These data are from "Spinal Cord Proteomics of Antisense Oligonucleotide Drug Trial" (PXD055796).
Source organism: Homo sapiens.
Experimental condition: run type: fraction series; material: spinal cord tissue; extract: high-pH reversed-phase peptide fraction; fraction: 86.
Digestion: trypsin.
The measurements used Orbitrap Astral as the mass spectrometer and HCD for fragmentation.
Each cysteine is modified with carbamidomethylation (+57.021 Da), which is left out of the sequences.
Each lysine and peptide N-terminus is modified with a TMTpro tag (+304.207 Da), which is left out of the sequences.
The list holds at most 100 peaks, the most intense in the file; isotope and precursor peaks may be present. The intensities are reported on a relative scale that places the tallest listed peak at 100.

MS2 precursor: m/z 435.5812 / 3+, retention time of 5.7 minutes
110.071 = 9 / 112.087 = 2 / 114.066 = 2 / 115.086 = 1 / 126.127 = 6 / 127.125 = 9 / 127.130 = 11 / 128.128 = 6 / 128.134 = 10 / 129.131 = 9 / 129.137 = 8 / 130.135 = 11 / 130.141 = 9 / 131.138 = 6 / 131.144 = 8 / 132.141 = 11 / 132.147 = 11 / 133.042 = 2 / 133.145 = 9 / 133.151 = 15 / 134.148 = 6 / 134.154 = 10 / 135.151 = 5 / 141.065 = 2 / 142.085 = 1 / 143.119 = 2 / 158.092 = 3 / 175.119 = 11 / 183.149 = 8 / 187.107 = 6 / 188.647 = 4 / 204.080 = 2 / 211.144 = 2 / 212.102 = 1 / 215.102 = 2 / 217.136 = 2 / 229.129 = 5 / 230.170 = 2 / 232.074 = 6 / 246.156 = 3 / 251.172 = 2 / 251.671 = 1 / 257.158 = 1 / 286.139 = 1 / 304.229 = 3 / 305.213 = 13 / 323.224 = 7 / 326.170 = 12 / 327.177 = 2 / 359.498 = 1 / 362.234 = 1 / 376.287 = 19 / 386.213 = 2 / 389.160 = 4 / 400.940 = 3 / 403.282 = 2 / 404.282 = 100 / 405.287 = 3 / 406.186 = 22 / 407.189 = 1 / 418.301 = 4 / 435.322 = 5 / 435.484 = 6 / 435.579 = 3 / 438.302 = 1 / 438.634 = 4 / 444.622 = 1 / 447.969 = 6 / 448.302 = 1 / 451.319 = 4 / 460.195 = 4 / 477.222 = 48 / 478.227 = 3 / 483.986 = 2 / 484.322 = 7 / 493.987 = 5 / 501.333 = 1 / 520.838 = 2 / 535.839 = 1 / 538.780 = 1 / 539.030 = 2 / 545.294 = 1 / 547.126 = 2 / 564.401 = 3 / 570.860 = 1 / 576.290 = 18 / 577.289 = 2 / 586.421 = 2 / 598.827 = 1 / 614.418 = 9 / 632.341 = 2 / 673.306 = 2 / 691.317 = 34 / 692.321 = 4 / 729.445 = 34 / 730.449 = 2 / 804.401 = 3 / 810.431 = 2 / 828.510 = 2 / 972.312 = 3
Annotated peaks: 175.119 y1 +R, 246.156 y2 +A, 406.186 y3 +C, 477.222 y4 +A, 576.290 y5 +V, 691.317 y6 +D, 804.401 y7 +L, 404.282 b1 +V, 501.333 b2 +P, 614.418 b3 +L, 729.445 b4 +D, 828.510 b5 +V, 158.092 y1-NH3, 229.129 y2-NH3, 389.160 y3-NH3, 460.195 y4-NH3, 673.306 y6-H2O, 376.287 a1, 586.421 a3, 435.579 precursor+++, 183.149 int. PL-CO, 187.107 int. DV-CO, 204.080 int. AC-CO, 211.144 int. PL, 215.102 int. DV, 232.074 int. AC, 286.139 int. DVA, 326.170 int. PLD, 112.087 imm(R-NH3), 133.042 imm(C(cam)), 305.213 whole tag, 126.127 reporter, 127.125 reporter, 127.130 reporter, 128.128 reporter, 128.134 reporter, 129.131 reporter, 129.137 reporter, 130.135 reporter, 130.141 reporter, 131.138 reporter, 131.144 reporter, 132.141 reporter, 132.147 reporter, 133.145 reporter, 133.151 reporter, 134.148 reporter, 134.154 reporter, 135.151 reporter, 405.287 b1 isotope, 407.189 y3 isotope, 478.227 y4 isotope, 577.289 y5 isotope, 692.321 y6 isotope, 730.449 b4 isotope
Suggested sequence: VPLDVACAR
Assignment confidence: confident, 99%
Other contenders: nothing close
Mods: only the fixed ones; Formula: C50[13C]7H98N14[15N]2O16S; Calculated mass: 1303.7243 Da; Error: -1.9 ppm; Taxon: Homo sapiens; Order taken from the database: none